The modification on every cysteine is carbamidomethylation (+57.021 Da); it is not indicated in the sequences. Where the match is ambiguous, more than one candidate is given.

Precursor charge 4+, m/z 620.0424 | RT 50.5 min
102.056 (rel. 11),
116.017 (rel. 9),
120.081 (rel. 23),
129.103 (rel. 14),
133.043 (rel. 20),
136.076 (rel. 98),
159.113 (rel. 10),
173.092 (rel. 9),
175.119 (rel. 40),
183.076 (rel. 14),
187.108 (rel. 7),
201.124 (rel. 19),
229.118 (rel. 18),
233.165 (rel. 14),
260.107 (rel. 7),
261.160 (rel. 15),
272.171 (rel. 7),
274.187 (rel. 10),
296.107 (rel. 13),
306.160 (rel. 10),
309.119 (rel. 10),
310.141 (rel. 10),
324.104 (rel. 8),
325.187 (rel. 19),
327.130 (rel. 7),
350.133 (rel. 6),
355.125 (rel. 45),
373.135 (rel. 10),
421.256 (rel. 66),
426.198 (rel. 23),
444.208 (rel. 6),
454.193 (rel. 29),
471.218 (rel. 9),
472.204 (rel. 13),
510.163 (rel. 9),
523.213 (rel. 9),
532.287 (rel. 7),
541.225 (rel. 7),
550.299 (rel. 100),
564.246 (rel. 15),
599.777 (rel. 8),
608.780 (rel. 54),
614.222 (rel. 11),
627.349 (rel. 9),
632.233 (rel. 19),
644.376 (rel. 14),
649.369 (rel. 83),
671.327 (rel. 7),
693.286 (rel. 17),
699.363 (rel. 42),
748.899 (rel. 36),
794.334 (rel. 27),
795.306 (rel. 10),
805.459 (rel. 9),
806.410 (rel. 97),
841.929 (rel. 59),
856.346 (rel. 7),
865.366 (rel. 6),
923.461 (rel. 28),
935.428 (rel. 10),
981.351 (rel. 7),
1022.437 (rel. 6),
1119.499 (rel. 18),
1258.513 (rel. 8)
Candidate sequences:
#1 EAGDVCYADVYRDGTGVVEFVR | 0.99
Elemental formula: C107H161N29O37S
Error: +3.1 ppm
Intensity explained: 74%
Cleavages seen: 14 of 21
Organism: Homo sapiens
Peak identities:
102.056 (rel. 11) "a1",
116.017 (rel. 9) "?",
120.081 (rel. 23) "imm F",
129.103 (rel. 14) "?",
133.043 (rel. 20) "imm C(cam)",
136.076 (rel. 98) "imm Y",
159.113 (rel. 10) "?",
173.092 (rel. 9) "a2",
175.119 (rel. 40) "y1",
183.076 (rel. 14) "b2-H2O",
187.108 (rel. 7) "?",
201.124 (rel. 19) "internal-VE-CO",
229.118 (rel. 18) "internal-VE",
233.165 (rel. 14) "?",
260.107 (rel. 7) "internal-VC",
261.160 (rel. 15) "?",
272.171 (rel. 7) "?",
274.187 (rel. 10) "y2",
296.107 (rel. 13) "internal-CY-CO",
306.160 (rel. 10) "?",
309.119 (rel. 10) "?",
310.141 (rel. 10) "?",
324.104 (rel. 8) "internal-CY",
325.187 (rel. 19) "y5++",
327.130 (rel. 7) "?",
350.133 (rel. 6) "internal-YAD",
355.125 (rel. 45) "b4-H2O",
373.135 (rel. 10) "b4",
421.256 (rel. 66) "y3",
426.198 (rel. 23) "?",
444.208 (rel. 6) "a5",
454.193 (rel. 29) "b5-H2O",
471.218 (rel. 9) "?",
472.204 (rel. 13) "b5",
510.163 (rel. 9) "internal-CYAD",
523.213 (rel. 9) "?",
532.287 (rel. 7) "y4-H2O",
541.225 (rel. 7) "?",
550.299 (rel. 100) "y4",
564.246 (rel. 15) "?",
599.777 (rel. 8) "?",
608.780 (rel. 54) "?",
614.222 (rel. 11) "b6-H2O",
627.349 (rel. 9) "?",
632.233 (rel. 19) "b6",
644.376 (rel. 14) "?",
649.369 (rel. 83) "y5",
671.327 (rel. 7) "?",
693.286 (rel. 17) "?",
699.363 (rel. 42) "y12++",
748.899 (rel. 36) "y13++",
794.334 (rel. 27) "?",
795.306 (rel. 10) "b7",
805.459 (rel. 9) "y7",
806.410 (rel. 97) "y14++",
841.929 (rel. 59) "y15++",
856.346 (rel. 7) "b16-H2O++",
865.366 (rel. 6) "b16++",
923.461 (rel. 28) "y16++",
935.428 (rel. 10) "?",
981.351 (rel. 7) "b9",
1022.437 (rel. 6) "?",
1119.499 (rel. 18) "?",
1258.513 (rel. 8) "?"

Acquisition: In terms of species, the sample is from Homo sapiens. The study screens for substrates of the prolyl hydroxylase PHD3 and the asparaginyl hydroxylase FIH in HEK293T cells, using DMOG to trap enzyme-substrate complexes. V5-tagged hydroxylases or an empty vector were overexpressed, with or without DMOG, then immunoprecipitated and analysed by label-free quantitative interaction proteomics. Sample details: strain: HEK293T; medium: DMEM with 10% fetal calf serum and 2 mM glutamine; method: Q Exactive, HCD, label-free. Protein cleavage by trypsin. Tandem mass spectra were obtained by HCD.